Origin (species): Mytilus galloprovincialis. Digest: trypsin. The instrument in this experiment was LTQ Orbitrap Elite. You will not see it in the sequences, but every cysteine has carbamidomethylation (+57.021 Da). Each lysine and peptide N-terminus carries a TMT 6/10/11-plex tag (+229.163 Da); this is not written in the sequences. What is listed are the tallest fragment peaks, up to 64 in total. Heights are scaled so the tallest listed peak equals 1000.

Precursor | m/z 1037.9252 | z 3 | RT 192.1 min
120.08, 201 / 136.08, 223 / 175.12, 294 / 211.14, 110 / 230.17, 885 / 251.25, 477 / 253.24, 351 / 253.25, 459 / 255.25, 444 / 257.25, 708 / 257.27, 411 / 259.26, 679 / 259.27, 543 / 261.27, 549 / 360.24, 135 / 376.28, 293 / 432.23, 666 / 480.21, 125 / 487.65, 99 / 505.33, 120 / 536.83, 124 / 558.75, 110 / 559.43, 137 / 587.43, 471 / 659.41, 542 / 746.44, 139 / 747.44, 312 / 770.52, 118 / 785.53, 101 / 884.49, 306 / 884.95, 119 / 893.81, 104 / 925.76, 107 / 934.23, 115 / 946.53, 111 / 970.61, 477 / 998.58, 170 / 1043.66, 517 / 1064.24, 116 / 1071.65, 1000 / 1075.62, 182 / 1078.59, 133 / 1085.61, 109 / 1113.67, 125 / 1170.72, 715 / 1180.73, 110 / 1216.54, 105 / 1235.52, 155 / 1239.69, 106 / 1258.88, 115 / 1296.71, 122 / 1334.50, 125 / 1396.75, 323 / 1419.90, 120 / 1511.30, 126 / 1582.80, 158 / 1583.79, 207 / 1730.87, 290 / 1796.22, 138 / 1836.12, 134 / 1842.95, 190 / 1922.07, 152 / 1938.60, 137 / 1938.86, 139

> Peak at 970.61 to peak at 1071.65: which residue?
gap=101.04; residue=threonine (T); residue mass=101.05

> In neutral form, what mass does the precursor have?
Take the m/z, subtract 1.00728, multiply what remains by 3, and you get 3110.754 Da.

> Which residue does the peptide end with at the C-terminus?
Arginine, written R.

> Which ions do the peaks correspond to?
y1	175.12
y6	747.44
y9	1075.62
y12	1396.75
y14	1582.80
y16	1842.95
b1	587.43
b3	785.53
b5	970.61
b6	1071.65
b7	1170.72
b19(2+)	1239.69
a1	559.43
a6	1043.66
F immonium	120.08
Y immonium	136.08
cleaved tag	230.17

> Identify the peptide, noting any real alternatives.
KPTANTVVIFADTGYINTLFQAIR
Confidence: 99%

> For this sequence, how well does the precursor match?
The mass error is +0.1 ppm, as the calculated m/z is 1037.9251.